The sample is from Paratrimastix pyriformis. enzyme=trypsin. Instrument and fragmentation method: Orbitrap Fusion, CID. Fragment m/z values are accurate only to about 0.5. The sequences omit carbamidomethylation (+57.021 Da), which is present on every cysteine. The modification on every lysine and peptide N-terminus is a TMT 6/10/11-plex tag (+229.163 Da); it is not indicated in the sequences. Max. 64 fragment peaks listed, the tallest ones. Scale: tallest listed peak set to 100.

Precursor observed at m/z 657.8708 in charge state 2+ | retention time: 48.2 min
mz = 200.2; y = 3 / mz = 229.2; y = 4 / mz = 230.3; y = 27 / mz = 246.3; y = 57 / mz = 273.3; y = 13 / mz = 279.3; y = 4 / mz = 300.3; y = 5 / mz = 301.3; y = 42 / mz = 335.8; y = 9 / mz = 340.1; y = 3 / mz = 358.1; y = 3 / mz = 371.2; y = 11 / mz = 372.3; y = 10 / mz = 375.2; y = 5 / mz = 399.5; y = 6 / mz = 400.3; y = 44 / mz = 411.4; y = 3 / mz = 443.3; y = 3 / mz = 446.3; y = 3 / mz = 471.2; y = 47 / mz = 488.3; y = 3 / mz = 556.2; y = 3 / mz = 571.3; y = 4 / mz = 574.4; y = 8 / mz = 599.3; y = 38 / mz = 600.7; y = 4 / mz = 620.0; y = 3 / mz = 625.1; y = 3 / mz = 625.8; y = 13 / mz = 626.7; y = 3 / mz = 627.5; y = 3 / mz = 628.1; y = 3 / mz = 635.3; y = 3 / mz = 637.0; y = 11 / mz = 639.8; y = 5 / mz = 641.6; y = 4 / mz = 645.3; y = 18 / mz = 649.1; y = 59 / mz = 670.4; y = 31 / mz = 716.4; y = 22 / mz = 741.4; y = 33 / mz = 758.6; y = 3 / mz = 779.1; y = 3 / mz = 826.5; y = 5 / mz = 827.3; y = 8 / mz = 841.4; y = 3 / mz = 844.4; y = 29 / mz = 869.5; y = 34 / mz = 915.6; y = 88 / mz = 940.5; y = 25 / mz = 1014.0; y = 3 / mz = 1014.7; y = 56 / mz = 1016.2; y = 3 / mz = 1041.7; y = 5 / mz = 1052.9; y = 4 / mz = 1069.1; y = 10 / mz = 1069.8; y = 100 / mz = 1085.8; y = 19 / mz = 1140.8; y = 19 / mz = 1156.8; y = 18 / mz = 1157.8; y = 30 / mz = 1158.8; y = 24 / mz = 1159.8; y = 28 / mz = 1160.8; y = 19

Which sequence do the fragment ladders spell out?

Precursor neutral mass is 1313.727 Da (m/z 657.8708, charge state 2+).

From a start of water plus a proton (19.018), the y ions read from the C-terminal end:
y2 246.3: +227.3 = a gap consistent with A + R, or L/I + N, or Q + V
y3 375.2: +128.9 = E
y4 446.3: +71.1 = A
y5 574.4: +128.1 = Q
y6 645.3: +70.9 = A
y7 716.4: +71.1 = A
y8 844.4: +128.0 = Q
y9 915.6: +71.2 = A
y10 1014.7: +99.1 = V
Last y ion to whole peptide (MH+): 300.0 = A with the terminal +229.16

b series, read from the N-terminus, beginning at a proton (1.007):
b1 301.3: +300.3 = A with the terminal +229.16
b2 400.3: +99.0 = V
b3 471.2: +70.9 = A
b4 599.3: +128.1 = Q
b5 670.4: +71.1 = A
b6 741.4: +71.0 = A
b7 869.5: +128.1 = Q
b8 940.5: +71.0 = A
b9 1069.8: +129.3 = E
b10 1140.8: +71.0 = A
Delta (MH+ - H2O - last b): 155.9 = R

matched_peptide = AVAQAAQAEAR; calculated_mass = 1313.725 Da.

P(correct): 0.99
Interpreted peaks: 229.2 y2-NH3; 246.3 y2; 273.3 a1; 301.3 b1; 358.1 y3-NH3; 375.2 y3; 400.3 b2; 443.3 a3; 446.3 y4; 471.2 b3; 556.2 y5-H2O; 571.3 a4; 574.4 y5; 599.3 b4; 645.3 y6; 649.1 precursor-H2O 2+; 670.4 b5; 716.4 y7; 741.4 b6; 826.5 y8-H2O; 827.3 y8-NH3; 844.4 y8; 869.5 b7; 915.6 y9; 940.5 b8; 1014.7 y10; 1041.7 a9; 1069.8 b9; 1140.8 b10